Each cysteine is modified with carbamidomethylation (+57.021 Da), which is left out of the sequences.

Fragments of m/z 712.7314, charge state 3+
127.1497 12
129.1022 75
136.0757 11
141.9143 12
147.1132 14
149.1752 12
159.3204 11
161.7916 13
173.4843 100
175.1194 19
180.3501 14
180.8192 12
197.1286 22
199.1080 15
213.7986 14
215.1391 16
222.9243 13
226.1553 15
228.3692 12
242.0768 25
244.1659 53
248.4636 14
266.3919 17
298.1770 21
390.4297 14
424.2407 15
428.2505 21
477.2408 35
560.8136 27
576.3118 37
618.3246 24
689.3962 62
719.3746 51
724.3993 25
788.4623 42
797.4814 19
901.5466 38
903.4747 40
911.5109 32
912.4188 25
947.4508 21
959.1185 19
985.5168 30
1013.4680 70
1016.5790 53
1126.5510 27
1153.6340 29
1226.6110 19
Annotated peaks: 175.1194 (y1 +R); 477.2408 (y5); 576.3118 (y6 +V); 689.3962 (y7 +L); 788.4623 (y8 +V); 901.5466 (y9 +L); 1016.5790 (y10 +D); 1153.6340 (y11 +H); 911.5109 (y17(2+)); 428.2505 (b4); 560.8136 (b10(2+)); 618.3246 (b11(2+) +D); 724.3993 (b13(2+) +LV)
Candidate: DAKLDKAQIHDLVLVGGSTR
Conf.: 99%
Mods: none | Precursor error: +1.2 ppm | Matched intensity: 34% | Bonds covered: 10 of 19 | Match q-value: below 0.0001 | Protein match: Heat shock 70 kDa protein 1A (HSPA1A, P0DMV8) | Position in protein: 323-342 | Organism: Homo sapiens | Measured neutral mass: 2135.172 Da

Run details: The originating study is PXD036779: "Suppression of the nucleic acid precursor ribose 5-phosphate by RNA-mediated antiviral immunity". Biological source: Homo sapiens. The study asks how the antiviral kinase PKR changes host glucose metabolism, and proposes that it phosphorylates and inhibits ribose 5-phosphate isomerase A (RPIA). In this proteomics part, split-Venus-tagged RPIA was co-expressed in PKR-suppressed HEK293 cells with either wild-type PKR or kinase-dead PKR (K296R). Complexes were captured by GFP-Trap to map phosphorylated residues. Sample details: strain: HEK293 (PKR suppressed); material: cells; time: 48 h after transfection; extract: GFP-Trap pull-down, tryptic digest. Proteins were digested with trypsin. Instrument of acquisition: Orbitrap Fusion.